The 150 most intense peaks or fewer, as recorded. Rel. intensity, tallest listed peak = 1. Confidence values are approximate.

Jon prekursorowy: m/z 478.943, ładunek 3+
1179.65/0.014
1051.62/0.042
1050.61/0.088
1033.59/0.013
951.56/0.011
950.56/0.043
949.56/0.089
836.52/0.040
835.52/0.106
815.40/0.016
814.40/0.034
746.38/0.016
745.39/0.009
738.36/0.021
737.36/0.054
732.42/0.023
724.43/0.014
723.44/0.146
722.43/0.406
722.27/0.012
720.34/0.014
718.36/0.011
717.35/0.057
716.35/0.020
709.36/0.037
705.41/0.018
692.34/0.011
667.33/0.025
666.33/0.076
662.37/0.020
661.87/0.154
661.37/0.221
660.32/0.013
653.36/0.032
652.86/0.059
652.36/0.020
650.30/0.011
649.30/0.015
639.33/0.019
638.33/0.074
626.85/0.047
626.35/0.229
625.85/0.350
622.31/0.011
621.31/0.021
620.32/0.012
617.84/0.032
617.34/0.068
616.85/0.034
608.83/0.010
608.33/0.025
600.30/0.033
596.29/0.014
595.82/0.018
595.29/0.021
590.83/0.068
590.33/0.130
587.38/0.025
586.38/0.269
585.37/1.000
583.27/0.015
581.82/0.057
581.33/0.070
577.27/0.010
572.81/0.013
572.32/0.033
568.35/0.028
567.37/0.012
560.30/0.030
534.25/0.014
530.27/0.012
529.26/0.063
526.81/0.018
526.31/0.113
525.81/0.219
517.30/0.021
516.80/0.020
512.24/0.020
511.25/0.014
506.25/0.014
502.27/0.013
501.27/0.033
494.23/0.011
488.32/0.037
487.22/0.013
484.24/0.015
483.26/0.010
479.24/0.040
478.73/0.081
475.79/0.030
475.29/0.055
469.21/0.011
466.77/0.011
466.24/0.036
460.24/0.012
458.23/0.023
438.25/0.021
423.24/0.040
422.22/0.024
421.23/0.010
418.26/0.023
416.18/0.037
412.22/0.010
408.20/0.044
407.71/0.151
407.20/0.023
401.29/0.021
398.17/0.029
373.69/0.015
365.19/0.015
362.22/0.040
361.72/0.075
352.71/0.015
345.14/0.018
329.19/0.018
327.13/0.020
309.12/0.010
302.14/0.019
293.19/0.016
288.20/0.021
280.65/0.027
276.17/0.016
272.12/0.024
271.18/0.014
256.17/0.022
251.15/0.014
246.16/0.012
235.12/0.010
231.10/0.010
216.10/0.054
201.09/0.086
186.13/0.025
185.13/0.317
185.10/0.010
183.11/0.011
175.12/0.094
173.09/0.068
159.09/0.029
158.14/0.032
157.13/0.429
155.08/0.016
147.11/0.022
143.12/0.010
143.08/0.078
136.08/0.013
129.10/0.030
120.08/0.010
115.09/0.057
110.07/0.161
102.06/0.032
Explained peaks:
102.06 → Imm-E
110.07 → Imm-H
115.09 → int(AA-CO)
143.08 → int(AA)
157.13 → a2
158.14 → a2 iso1
173.09 → int(AE-CO)
175.12 → y1
185.13 → b2
186.13 → b2 iso1
201.09 → int(AE)
216.10 → int(TN)
231.10 → int(ET)
235.12 → int(HP)
251.15 → int(LH)
256.17 → b3
271.18 → y2-NH3
272.12 → int(AAE)
288.20 → y2
293.19 → y5++
302.14 → int(AET)
327.13 → int(ETN-H2O)
329.19 → int(TNL)
345.14 → int(ETN)
352.71 → y6-H2O++
361.72 → y6++
401.29 → y3
416.18 → int(AETN)
418.26 → y7++
466.24 → int(TNLH)
466.77 → y8-NH3++
475.29 → y8++
475.79 → y8++ iso1
488.32 → y4
516.80 → y9-H2O++
517.30 → y9-H2O++ iso1
525.81 → y9++
526.31 → y9++ iso1
526.81 → y9++ iso2
568.35 → y5-NH3
581.33 → y10-H2O++
581.82 → y10-H2O++ iso1
585.37 → y5
586.38 → y5 iso1
587.38 → y5 iso2
590.33 → y10++
590.83 → y10++ iso1
600.30 → b6
616.85 → y11-H2O++
617.34 → y11-NH3++
617.84 → y11-NH3++ iso1
625.85 → y11++
626.35 → y11++ iso1
626.85 → y11++ iso2
652.36 → y12-H2O++
652.86 → y12-NH3++
653.36 → y12-NH3++ iso1
661.37 → y12++
661.87 → y12++ iso1
662.37 → y12++ iso2
705.41 → y6-NH3
722.43 → y6
723.44 → y6 iso1
724.43 → y6 iso2
835.52 → y7
836.52 → y7 iso1
949.56 → y8
950.56 → y8 iso1
951.56 → y8 iso2
1033.59 → y9-NH3
1050.61 → y9
1051.62 → y9 iso1
1179.65 → y10
Assignment: LAAETNLHPSILR
Estimated probability: 99%
Cleavages seen: 12 of 12
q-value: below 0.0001
Source protein: Pyrroline-5-carboxylate reductase (proC, A0A4P6HJ56)
Position in protein: 212-224
Order not shown by the fragments: none

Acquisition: Conditions of this sample: material: cells; genotype: wild type; treatment: electron donor: methanol; dose: 20 mM; medium: sulfate basal medium with cobalt and vitamin B12; time: mid-exponential phase. Cleaved with trypsin. Acquisition details: instrument Orbitrap Exploris 480, fragmentation HCD.